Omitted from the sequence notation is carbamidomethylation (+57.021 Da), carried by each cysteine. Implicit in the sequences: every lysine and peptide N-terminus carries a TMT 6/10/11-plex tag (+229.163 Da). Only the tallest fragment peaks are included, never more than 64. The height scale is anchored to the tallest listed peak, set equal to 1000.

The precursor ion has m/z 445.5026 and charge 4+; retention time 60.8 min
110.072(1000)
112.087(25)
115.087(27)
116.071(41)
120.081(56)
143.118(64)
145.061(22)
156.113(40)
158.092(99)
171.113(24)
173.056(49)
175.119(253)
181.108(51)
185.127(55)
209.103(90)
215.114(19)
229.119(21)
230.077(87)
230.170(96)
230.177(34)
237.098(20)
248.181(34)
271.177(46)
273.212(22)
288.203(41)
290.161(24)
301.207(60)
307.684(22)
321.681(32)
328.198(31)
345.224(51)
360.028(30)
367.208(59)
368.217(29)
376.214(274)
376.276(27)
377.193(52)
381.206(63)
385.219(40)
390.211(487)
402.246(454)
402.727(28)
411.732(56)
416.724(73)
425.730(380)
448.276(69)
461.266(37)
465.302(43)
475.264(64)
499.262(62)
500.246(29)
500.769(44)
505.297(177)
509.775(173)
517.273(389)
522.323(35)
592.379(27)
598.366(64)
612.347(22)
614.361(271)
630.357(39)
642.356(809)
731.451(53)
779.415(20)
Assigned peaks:
y(1) +R: 175.12
y(2) +L: 288.20
y(3) +G: 345.22
y(4) +G: 402.25
y(5) +D: 517.27
y(6) +L: 630.36
b(1) +A: 301.21
b(2) +F: 448.28
b(3) +G: 505.30
b(4) +H: 642.36
b(4)^2: 321.68
b(5) +H: 779.42
b(5)^2: 390.21
b(6)^2 +A: 425.73
b(7)^2 +V: 475.26
y(1)-NH3: 158.09
y(2)-NH3: 271.18
y(3)-NH3: 328.20
y(4)-NH3: 385.22
y(5)-H2O: 499.26
y(5)-NH3: 500.25
y(6)-H2O: 612.35
b(5)-H2O^2: 381.21
b(6)-H2O^2: 416.72
b(8)-H2O^2: 509.78
a(1): 273.21
a(4): 614.36
int AV-CO: 143.12
int DG-CO: 145.06
int AV: 171.11
int DG: 173.06
int HA-CO: 181.11
int HA: 209.10
int LD: 229.12
int DGG: 230.08
Imm-H: 110.07
Imm-R-NH3: 112.09
Imm-F: 120.08
cleaved tag: 230.17
Putative peptide: AFGHHAVSLLDGGLR (0.99)
Elemental formula: C77[13C]4H128N23[15N]O21
Theoretical neutral mass: 1777.9790 Da
Precursor error: +1.3 ppm
Share of listed intensity explained: 83%
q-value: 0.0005
Species: Homo sapiens
Precursor neutral mass: 1777.981 Da

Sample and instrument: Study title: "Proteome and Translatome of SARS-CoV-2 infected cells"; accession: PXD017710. The sample was taken from Homo sapiens. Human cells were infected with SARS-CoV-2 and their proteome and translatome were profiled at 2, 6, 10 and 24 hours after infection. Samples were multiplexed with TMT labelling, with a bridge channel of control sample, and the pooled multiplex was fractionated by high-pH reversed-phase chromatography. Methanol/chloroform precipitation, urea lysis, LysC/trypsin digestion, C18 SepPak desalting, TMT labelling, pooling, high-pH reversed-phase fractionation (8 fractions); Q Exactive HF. Recorded for this sample: run type: fraction series; material: cells; fraction: 8. For digestion, trypsin was used. How were the spectra acquired? On Q Exactive HF, using HCD.